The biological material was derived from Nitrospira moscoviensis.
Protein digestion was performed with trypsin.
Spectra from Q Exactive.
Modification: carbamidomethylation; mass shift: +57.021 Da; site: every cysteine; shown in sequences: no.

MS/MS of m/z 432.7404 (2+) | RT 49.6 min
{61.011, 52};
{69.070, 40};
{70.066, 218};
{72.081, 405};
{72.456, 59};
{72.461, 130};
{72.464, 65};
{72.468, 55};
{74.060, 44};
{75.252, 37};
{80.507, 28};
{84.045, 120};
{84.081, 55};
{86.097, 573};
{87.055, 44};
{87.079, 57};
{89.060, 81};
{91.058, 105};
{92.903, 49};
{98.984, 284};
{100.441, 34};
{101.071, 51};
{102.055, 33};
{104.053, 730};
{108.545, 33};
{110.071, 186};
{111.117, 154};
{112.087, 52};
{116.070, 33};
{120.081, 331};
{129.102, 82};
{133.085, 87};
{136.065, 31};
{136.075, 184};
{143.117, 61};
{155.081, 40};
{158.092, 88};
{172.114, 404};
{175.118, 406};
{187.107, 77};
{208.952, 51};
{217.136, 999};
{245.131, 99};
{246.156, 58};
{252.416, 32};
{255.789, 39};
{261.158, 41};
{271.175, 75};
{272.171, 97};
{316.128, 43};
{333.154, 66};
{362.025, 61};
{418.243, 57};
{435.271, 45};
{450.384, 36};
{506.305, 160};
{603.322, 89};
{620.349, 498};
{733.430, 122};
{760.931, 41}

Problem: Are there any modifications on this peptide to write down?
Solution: No reportable modification.

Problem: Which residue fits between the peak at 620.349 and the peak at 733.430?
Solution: Spacing 113.081 -> leucine or isoleucine (L/I), residue mass 113.084.

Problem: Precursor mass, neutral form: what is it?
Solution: The expression (m/z − 1.00728) × 2 evaluates to 863.466 Da.

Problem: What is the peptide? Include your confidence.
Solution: MLNAFLR - 99%

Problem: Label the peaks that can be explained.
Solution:
86.10	Imm-L/I
87.06	Imm-N
104.05	Imm-M
112.09	Imm-R-NH3
120.08	Imm-F
158.09	y1-NH3
175.12	y1
217.14	a2
245.13	b2
261.16	internal-FL
271.18	y2-NH3
333.15	internal-NAF
418.24	y3-NH3
435.27	y3
506.31	y4
603.32	y5-NH3
620.35	y5
733.43	y6

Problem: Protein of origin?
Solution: Ribosomal protein S23 (NITMOv2_3481, A0A0K2GFZ1), residues 106 to 112.

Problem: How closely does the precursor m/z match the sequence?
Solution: m/z calculated: 432.7416. Resulting error: -2.9 ppm.

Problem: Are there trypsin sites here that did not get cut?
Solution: Zero.

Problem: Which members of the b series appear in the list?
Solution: b2.